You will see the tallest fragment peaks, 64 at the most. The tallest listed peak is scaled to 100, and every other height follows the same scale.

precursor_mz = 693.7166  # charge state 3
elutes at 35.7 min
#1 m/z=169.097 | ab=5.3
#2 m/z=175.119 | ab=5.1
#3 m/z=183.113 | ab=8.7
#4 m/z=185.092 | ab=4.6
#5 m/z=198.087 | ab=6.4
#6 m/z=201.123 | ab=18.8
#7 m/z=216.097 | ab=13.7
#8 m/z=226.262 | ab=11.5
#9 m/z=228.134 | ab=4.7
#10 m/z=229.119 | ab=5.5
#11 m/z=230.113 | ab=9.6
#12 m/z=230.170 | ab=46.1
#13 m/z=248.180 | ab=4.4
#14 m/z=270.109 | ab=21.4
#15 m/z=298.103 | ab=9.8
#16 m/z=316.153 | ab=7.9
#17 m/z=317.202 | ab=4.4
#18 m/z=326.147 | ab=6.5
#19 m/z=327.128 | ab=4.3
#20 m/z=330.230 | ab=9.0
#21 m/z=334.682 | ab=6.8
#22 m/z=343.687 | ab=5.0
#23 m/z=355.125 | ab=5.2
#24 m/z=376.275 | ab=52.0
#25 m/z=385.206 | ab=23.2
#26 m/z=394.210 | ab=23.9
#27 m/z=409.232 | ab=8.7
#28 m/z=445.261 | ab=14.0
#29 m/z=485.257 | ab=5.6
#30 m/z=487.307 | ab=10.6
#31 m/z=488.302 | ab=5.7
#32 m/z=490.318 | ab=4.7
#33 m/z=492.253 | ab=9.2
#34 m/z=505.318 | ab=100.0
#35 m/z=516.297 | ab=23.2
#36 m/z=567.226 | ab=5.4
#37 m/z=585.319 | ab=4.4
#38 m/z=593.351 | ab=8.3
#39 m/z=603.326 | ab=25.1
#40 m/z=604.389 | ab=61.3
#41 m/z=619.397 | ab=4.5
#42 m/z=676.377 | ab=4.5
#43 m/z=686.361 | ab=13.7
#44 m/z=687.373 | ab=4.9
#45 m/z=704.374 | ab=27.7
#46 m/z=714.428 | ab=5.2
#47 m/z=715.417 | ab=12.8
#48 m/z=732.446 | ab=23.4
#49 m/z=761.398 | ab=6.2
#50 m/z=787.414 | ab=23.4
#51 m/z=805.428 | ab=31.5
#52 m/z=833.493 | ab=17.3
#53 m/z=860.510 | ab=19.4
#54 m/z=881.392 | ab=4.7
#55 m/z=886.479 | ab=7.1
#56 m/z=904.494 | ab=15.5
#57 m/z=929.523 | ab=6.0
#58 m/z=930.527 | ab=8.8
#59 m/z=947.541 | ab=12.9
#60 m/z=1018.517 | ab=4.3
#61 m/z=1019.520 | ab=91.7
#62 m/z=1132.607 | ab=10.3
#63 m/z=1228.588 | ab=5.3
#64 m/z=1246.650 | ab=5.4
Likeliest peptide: (tmt)-SQASTTVDINTQVEK(tmt) (0.99)
Monoisotopic mass: 2078.1261 Da
Explained intensity: 74%
Bonds covered: 14 of 14
Source protein: Mediator of DNA damage checkpoint protein 1 (MDC1, Q14676)
Observed mass: 2078.128 Da
Fragment matches:
183.113 int(TV-H2O)
198.087 int(NT-H2O)
201.123 int(TV)
216.097 int(NT)
228.134 int(IN)
229.119 int(DI)
230.113 int(TQ)
230.170 cleaved tag
317.202 b1+
376.275 y1+
445.261 b2+
487.307 y2-H2O+
488.302 a3+
505.318 y2+
516.297 b3+
585.319 b4-H2O+
603.326 b4+
604.389 y3+
686.361 b5-H2O+
704.374 b5+
714.428 y4-H2O+
715.417 y4-NH3+
732.446 y4+
787.414 b6-H2O+
805.428 b6+
833.493 y5+
886.479 b7-H2O+
904.494 b7+
929.523 y6-H2O+
947.541 y6+
1019.520 b8+
1132.607 b9+
1246.650 b10+

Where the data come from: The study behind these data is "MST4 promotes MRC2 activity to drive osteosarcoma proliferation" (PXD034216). The sample was sourced from Homo sapiens. Cell pellets lysed in SDT buffer, FASP trypsin digestion, TMT 6-plex labelling, high-pH reverse-phase fractionation, nanoLC C18 separation, Orbitrap data-dependent top10 HCD acquisition in positive mode. Experimental condition: strain: SaOS-2; material: osteosarcoma cells; tmt mix: MST4 overexpression and empty vector control, three replicates each. The digesting enzyme was trypsin. Instrument: Orbitrap Fusion, HCD.